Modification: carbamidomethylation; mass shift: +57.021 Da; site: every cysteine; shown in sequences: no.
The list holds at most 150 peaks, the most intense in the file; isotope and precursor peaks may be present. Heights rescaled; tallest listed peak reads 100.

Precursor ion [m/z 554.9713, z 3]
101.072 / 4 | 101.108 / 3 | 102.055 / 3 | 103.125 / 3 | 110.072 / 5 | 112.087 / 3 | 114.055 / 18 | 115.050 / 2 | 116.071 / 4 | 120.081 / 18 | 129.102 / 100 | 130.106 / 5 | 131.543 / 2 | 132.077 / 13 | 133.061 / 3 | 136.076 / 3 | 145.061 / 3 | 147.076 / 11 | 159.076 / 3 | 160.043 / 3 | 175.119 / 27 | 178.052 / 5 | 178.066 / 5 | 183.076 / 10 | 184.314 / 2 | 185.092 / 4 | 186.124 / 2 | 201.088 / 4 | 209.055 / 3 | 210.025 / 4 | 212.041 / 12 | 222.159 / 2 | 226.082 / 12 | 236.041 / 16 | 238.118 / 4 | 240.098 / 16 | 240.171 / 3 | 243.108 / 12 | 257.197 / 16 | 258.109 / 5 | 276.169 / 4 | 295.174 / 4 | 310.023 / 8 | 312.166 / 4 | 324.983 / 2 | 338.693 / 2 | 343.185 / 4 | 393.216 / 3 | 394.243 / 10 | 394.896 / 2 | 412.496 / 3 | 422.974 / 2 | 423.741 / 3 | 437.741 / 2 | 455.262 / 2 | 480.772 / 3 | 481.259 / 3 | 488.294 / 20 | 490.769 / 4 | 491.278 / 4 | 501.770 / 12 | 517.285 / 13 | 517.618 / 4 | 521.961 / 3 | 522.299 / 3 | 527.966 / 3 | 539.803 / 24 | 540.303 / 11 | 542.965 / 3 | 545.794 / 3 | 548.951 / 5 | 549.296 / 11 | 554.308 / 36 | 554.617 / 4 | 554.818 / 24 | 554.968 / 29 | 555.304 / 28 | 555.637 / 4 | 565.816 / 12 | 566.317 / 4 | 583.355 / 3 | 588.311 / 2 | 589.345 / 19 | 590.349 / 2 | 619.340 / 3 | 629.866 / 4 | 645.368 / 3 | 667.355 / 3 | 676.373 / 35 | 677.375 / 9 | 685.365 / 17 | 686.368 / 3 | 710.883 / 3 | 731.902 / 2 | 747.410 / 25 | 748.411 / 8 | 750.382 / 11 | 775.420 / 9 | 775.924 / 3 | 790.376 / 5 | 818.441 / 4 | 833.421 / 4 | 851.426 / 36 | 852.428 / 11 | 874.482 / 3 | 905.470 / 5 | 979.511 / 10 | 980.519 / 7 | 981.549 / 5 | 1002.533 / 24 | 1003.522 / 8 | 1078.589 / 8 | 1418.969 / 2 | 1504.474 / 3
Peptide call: (ac)-ASGFKKPSAASTGQKR (prob. 0.99)
Elemental formula: C71H119N23O23
Error: +4.3 ppm
Explained intensity: 40%
Protein match: Centrin-1 (CETN1, Q12798)
Taxon: Homo sapiens
Annotation: immonium Q at 101.072, immonium K at 101.108, immonium R-NH3 at 112.087, b1 at 114.055, immonium F at 120.081, y1 at 175.119, b2-H2O at 183.076, b2 at 201.088, b3-H2O at 240.098, b3 at 258.109, y5^2 at 295.174, y6^2 at 338.693, y4 at 488.294, y10^2 at 501.770, y15^3 at 517.285, y15^3 M+1 at 517.618, p-NH3^3 at 549.296, p^3 at 554.968, p^3 M+1 at 555.304, p^3 M+2 at 555.637, y11^2 at 565.816, y11^2 M+1 at 566.317, b12^2 at 588.311, y5 at 589.345, y5 M+1 at 590.349, y12^2 at 629.866, y6 at 676.373, y6 M+1 at 677.375, y14^2 at 731.902, y7 at 747.410, y7 M+1 at 748.411, y15^2 at 775.420, y15^2 M+1 at 775.924, y8 at 818.441, y9 at 905.470, y10 at 1002.533

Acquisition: The sample under study is from Homo sapiens. Recorded for this sample: material: ejaculated spermatozoa. Digestion enzyme: trypsin. The fragments were produced by HCD.